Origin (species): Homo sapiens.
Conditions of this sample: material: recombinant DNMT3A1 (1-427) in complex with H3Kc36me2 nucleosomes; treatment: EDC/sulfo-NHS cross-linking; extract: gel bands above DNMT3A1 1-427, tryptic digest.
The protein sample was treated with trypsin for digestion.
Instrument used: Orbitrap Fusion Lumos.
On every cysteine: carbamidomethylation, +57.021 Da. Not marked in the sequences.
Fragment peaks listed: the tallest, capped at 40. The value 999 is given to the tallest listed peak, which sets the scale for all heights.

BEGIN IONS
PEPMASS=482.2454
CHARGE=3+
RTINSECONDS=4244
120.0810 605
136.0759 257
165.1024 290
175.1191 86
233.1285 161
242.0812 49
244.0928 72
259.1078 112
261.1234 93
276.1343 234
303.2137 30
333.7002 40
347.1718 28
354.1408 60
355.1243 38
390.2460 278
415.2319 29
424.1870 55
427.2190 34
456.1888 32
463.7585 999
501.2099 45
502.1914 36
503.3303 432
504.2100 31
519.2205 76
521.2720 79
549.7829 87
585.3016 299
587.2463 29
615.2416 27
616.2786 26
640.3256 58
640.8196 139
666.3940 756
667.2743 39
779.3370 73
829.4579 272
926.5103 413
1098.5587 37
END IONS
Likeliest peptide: FQAGDPYYISKR, secure
Monoisotopic mass: 1443.7147 Da
Precursor error: -0.2 ppm
Intensity explained: 90%
Bond coverage: 10 of 11
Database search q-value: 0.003
Protein match: DNA (cytosine-5)-methyltransferase 3A (DNMT3A, Q9Y6K1)
Residues: 190-201
Specificity: one end was not made by the enzyme
Fragment assignments: 175.1191 y(1)+, 303.2137 y(2)+, 390.2460 y(3)+, 503.3303 y(4)+, 666.3940 y(5)+, 333.7002 y(5)++, 829.4579 y(6)+, 415.2319 y(6)++, 926.5103 y(7)+, 463.7585 y(7)++, 521.2720 y(8)++, 1098.5587 y(9)+, 549.7829 y(9)++, 585.3016 y(10)++, 276.1343 b(2)+, 347.1718 b(3)+, 519.2205 b(5)+, 616.2786 b(6)+, 779.3370 b(7)+, 640.3256 y(11)-H2O++, 640.8196 y(11)-NH3++, 259.1078 b(2)-NH3+, 501.2099 b(5)-H2O+, 502.1914 b(5)-NH3+, 233.1285 int(PY-CO), 244.0928 int(AGD), 261.1234 int(PY), 424.1870 int(PYY), 120.0810 immonium F, 136.0759 immonium Y